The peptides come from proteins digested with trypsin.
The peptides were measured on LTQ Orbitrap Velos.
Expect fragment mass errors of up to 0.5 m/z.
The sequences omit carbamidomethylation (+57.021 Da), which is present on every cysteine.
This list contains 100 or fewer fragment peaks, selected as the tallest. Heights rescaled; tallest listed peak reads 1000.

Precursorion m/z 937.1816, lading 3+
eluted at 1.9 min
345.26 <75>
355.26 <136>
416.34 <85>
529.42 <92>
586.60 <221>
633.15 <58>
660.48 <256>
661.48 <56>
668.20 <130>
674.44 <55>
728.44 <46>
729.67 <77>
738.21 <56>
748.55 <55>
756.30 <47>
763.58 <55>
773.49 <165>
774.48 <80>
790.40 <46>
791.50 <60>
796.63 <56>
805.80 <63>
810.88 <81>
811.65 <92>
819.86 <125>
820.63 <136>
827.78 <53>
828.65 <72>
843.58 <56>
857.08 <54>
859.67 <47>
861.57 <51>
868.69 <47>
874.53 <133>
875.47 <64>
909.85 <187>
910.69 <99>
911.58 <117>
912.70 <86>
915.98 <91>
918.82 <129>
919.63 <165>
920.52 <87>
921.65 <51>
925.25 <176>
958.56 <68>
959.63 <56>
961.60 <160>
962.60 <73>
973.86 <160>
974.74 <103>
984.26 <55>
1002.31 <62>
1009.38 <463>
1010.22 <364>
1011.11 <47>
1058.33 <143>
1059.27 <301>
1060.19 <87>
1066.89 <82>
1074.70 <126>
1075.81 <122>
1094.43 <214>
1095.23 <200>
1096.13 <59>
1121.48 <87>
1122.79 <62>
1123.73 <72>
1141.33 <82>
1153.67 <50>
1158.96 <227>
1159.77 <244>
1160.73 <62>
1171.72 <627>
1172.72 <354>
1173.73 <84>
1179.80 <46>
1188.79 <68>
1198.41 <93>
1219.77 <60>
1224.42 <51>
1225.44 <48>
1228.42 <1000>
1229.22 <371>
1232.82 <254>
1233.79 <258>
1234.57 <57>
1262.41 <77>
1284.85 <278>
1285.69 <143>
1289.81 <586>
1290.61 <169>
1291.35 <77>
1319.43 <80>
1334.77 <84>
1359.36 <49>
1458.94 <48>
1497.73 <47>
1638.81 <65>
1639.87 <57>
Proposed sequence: QLLPIYDKPMIYYPLSTLMLAGIR
Confidence in the match: 98%
Also possible: -
Formula: C133H213N29O33S2 | Theoretical neutral mass: 2808.5322 Da | Matched intensity: 40% | Cleavages seen: 16 of 23 | Measured neutral mass: 2808.523 Da
Annotation: y3 345.26; y4 416.34; y5 529.42; y6 660.48; y7 773.49; y8 874.53; y9 961.60; y10 1074.70; y11 1171.72; y11^2 586.60; y12 1334.77; y12^2 668.20; y13 1497.73; y17^2 984.26; y20^2 1179.80; y21^2 1228.42; y22^2 1284.85; b3 355.26; b6 728.44; b7 843.58; b13 1638.81; b13^2 819.86; b14^2 868.69; b15^2 925.25; b19^2 1141.33; y11-H2O 1153.67; b15-H2O^2 915.98; b18-H2O^2 1066.89; y6 M+1 661.48; y7 M+1 774.48; y8 M+1 875.47; y9 M+1 962.60; y11 M+1 1172.72; b13 M+1 1639.87